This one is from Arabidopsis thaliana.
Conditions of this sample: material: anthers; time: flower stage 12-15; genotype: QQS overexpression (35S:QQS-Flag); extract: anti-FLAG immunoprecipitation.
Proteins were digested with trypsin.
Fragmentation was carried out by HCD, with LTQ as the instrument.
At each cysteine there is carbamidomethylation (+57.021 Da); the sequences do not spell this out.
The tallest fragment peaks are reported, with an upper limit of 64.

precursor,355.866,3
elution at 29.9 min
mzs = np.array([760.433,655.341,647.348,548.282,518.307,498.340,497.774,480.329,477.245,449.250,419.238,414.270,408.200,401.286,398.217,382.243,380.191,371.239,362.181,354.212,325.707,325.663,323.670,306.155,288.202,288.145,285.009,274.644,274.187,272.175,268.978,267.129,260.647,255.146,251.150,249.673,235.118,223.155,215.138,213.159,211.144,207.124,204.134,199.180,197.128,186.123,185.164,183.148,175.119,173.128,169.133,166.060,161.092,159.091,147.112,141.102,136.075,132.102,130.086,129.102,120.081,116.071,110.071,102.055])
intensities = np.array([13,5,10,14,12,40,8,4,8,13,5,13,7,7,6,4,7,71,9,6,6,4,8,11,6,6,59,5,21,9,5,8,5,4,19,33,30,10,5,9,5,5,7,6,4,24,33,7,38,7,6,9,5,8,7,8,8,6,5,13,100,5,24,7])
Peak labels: 175.119 y_1, 274.187 y_2, 371.239 y_3, 186.123 y_3^2, 518.307 y_4, 647.348 y_5, 760.433 y_6, 449.250 y_7^2, 497.774 y_8^2, 306.155 b_3, 419.238 b_4, 548.282 b_5, 274.644 b_5^2, 354.212 y_3-NH3, 288.145 b_3-H2O, 141.102 a_2, 169.133 int(PV-CO), 197.128 int(PV), 207.124 int(PH-CO), 223.155 int(HI-CO), 235.118 int(PH), 251.150 int(HI), 362.181 int(HIE-H2O), 380.191 int(HIE), 477.245 int(PHIE), 102.055 immonium E, 110.071 immonium H, 120.081 immonium F
Peptide candidates:
1) APHIEFPVR	confident, 99%
Formula: C50H76N14O12; Calculated mass: 1064.5767 Da; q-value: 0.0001; Neutral mass: 1064.576 Da